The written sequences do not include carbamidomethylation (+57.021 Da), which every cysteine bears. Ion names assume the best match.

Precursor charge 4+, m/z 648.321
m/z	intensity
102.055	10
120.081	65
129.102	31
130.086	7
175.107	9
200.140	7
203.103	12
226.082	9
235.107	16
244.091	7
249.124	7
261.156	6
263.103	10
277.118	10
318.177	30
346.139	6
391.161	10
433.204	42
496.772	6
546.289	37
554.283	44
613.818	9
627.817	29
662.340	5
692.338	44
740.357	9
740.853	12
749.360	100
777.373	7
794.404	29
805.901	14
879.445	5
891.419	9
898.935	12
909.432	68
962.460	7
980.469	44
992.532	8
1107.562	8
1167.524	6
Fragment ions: 261.16 y2 +NK, 318.18 y3 +G, 433.20 y4 +N(deam), 546.29 y5 +L, 794.40 y7 +FT, 909.43 y8 +D, 980.47 y9 +A, 203.10 b2 +TT, 879.45 b8, 992.53 b9 +I, 496.77 b9^2, 1107.56 b10 +D, 554.28 b10^2, 627.82 b11^2 +F, 692.34 b12^2 +E, 749.36 b13^2 +N, 805.90 b14^2 +I, 898.94 b16^2 +AD, 777.37 b21^3, 129.10 y1-H2O, 130.09 y1-NH3, 891.42 y8-H2O, 962.46 y9-H2O, 740.36 b13-H2O^2, 740.85 b13-NH3^2, 175.11 a2, 226.08 internal EN-H2O, 235.11 internal DF-CO, 244.09 internal EN, 249.12 internal FT, 263.10 internal DF, 277.12 internal FE, 391.16 internal FEN, 662.34 internal PHAGWI, 102.06 imm E, 120.08 imm F
Candidate peptides:
- TTKPHAGWIDFENIADFTLN(deam)GNK | weak
- TTKPHAGWIDFENLADFTLN(deam)GNK | very weak
Mass alone cannot separate the I and L versions.

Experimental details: Organism(s): Arabidopsis thaliana. The sample: strain: Columbia-0; genotype: wild type. Digestion enzyme: trypsin. Mass spectrometer Q Exactive HF, fragmentation HCD.